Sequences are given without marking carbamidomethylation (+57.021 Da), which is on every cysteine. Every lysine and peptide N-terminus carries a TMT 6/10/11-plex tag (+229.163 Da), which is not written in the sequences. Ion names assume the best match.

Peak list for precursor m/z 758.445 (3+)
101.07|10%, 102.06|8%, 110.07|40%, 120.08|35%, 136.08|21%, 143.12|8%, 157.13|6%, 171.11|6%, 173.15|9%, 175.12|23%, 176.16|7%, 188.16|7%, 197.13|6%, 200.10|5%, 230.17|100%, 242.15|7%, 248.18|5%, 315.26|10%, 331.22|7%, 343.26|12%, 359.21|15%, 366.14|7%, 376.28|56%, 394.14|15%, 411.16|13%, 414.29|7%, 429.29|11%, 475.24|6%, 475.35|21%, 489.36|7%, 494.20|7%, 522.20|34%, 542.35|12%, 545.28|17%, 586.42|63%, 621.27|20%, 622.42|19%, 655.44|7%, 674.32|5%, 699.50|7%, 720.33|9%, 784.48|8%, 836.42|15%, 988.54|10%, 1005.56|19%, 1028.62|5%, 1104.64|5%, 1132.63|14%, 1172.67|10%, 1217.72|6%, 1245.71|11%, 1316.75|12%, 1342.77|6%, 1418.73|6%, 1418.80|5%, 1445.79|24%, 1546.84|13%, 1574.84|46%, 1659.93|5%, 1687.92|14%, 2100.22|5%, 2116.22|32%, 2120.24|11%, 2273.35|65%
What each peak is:
mz,ion
102.06,immonium E
230.17,intact tag
331.22,a1+
359.21,b1+
376.28,y1+
489.36,y2+
545.28,b3+
586.42,y3+
674.32,b4+
699.50,y4+
1028.62,y7+
1104.64,a6+
1132.63,b6+
1217.72,a7+
1245.71,b7+
1316.75,b8+
1445.79,b9+
1546.84,a10+
1574.84,b10+
1659.93,a11+
1687.92,b11+
First choice: EADETKLAEEIPLK
Confidence in the match: secure
Bonds covered: 11 of 13 | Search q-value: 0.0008

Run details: The sample comes from Homo sapiens. Sample details: strain: iPSC line with NKX2-1 GFP and SFTPC tdTomato reporters; material: iPSC-derived alveolar epithelial type 2 cells; genotype: doxycycline-inducible KRAS G12D in AAVS1; extract: whole proteome; tmt mix: doxycycline vs vehicle. The proteins underwent trypsin digestion. The mass spectrometer used for acquisition was Q Exactive HF-X. The peak lists were processed by MaxQuant, which moves fragments of known charge to their 1+ m/z.